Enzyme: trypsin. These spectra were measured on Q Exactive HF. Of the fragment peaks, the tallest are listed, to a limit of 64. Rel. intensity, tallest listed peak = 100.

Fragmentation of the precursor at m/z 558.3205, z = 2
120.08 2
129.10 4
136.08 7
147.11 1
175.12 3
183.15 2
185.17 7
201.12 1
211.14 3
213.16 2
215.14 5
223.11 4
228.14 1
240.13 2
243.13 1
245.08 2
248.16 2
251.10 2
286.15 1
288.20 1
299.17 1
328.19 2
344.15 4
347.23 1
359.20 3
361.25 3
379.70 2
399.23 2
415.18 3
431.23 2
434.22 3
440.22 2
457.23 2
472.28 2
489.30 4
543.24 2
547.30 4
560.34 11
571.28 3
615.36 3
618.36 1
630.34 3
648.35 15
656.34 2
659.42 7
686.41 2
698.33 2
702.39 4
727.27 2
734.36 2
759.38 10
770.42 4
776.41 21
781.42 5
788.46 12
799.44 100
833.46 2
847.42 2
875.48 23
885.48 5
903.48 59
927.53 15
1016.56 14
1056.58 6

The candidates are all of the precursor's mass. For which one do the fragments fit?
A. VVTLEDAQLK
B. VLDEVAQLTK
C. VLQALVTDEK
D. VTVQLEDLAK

Answer: B

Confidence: 99%
Assignments: [(129.10, "y1-H2O"), (147.11, "y1"), (185.17, "a2"), (213.16, "b2"), (248.16, "y2"), (299.17, "internal-VAQ"), (328.19, "b3"), (344.15, "internal-DEV"), (361.25, "y3"), (415.18, "internal-DEVA"), (457.23, "b4"), (472.28, "y4-NH3"), (489.30, "y4"), (560.34, "y5"), (659.42, "y6"), (788.46, "y7"), (885.48, "y8-H2O"), (903.48, "y8"), (1016.56, "y9")]
Likely interfering peptide: EIVQTLMQR/2 at m/z 559.31, with y1 175.12, b2 243.13, y3 434.22, y4 547.30, y5 648.35, y6 776.41, y7 875.48